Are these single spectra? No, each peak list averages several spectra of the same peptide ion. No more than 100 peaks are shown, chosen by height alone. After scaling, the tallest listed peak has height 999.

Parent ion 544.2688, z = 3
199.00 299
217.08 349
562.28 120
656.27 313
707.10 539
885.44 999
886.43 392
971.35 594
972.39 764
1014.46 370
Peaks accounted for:
y10 885.44
y11 +E 1014.46
y10 13C 886.43
Top hit: TVEASEEGAAAPGKGEK
ID confidence: low, 60%
Could also be: anything else, low, 40%

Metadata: The sample originates from Zea mays. Fragmented by HCD. Expect fragment mass errors of up to 0.5 m/z.